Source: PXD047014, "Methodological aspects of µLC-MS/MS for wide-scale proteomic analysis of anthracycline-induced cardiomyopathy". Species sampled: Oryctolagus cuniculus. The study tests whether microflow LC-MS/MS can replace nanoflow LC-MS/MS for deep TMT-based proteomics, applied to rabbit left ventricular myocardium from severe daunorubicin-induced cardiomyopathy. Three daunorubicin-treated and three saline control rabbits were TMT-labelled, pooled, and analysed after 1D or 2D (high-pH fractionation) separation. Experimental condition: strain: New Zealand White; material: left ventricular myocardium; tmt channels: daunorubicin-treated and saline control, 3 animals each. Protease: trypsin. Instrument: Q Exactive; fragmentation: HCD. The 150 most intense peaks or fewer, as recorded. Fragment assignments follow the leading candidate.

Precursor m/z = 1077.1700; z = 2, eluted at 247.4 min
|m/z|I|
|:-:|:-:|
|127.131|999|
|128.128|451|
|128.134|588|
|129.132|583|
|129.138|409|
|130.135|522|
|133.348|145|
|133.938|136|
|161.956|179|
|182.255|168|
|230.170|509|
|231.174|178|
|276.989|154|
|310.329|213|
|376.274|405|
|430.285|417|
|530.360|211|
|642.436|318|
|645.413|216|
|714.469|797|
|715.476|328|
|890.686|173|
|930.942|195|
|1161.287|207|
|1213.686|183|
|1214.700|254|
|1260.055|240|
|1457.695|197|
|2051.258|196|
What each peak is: 376.274: y1 +K(+229.16) | 714.469: y4 +PQL | 430.285: b2 +(+229.16)-VT | 642.436: b4 +VL | 1213.686: b10 | 230.170: cleaved tag | 127.131: reporter | 128.128: reporter | 128.134: reporter | 129.132: reporter | 129.138: reporter | 130.135: reporter | 231.174: cleaved tag iso1 | 715.476: y4 iso1
Assignment: (+229.16)-VTVLLGASQDLIPQLK(+229.16) (fairly confident, 90%)
Modified residues: a TMT 6/10/11-plex tag on the N-terminus and a TMT 6/10/11-plex tag on K16
Chemical formula: C93[13C]8H175N21[15N]2O27
Monoisotopic mass: 2152.3237 Da
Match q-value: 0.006
Protein's organism: Oryctolagus cuniculus
Measured neutral mass: 2152.325 Da
Order taken from the database: V1-T2, V3-L4, L5-D10, P13-L15